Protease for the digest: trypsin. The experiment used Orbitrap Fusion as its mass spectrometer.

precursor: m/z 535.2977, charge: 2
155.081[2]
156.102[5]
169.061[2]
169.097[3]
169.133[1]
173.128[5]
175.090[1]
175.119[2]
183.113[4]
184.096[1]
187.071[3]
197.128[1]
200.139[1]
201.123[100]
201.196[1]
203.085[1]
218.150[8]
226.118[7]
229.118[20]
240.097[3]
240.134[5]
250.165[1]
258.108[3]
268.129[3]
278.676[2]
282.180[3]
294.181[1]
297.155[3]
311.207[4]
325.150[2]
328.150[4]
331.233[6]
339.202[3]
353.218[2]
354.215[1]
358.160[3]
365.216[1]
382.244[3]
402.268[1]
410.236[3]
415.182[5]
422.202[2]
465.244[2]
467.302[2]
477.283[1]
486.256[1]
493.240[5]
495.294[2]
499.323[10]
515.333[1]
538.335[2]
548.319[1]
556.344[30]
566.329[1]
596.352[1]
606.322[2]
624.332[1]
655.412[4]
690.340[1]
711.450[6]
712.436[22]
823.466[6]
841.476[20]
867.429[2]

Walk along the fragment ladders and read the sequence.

Precursor (2+) at m/z 535.2977: neutral mass 1068.581 Da.

y ladder, read from the C-terminal end, beginning with water plus a proton (19.018):
y2 218.150: +199.132 = possibly A + K (order not shown)
y3 331.233: +113.083 = L/I
y4 402.268: +71.035 = A
y5 499.323: +97.055 = P
y6 556.344: +57.021 = G
y7 655.412: +99.068 = V
y8 712.436: +57.024 = G
y9 841.476: +129.040 = E
MH+ exceeds the last y ion by 228.11, corresponding to possibly D + L/I, or E + V, or M + P (order not shown)

From a start of one proton (1.007), the b ions read from the N-terminal end:
b2 229.118: +228.111 = possibly D + L/I, or E + V, or M + P (order not shown)
b3 358.160: +129.042 = E
b4 415.182: +57.022 = G

The steps fix <228.111>EGVGPAL<199.132>, where a mass stands for residues that they leave open. L is written for L/I.

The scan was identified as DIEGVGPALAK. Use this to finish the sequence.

228.111 = DI (calculated 228.111)
199.132 = AK (calculated 199.132)
Calculated mass 1068.582 Da; observed 1068.581 Da.

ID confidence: 0.99
Matched peaks: 201.123 is a2+ | 556.344 is y6+ | 712.436 is y8+ | 229.118 is b2+ | 841.476 is y9+ | 499.323 is y5+ | 218.150 is y2+ | 226.118 is GPA internal | 331.233 is y3+ | 823.466 is y9-H2O+ | 415.182 is b4+ | 655.412 is y7+ | 358.160 is b3+ | 339.202 is GPAL internal | 282.180 is PAL internal | 169.097 is PA internal | 187.071 is EG internal | 155.081 is GP internal | 353.218 is PALA internal | 278.676 is y6++ | 169.061 is EG-H2O internal | 402.268 is y4+ | 200.139 is y2-H2O+ | 250.165 is y5++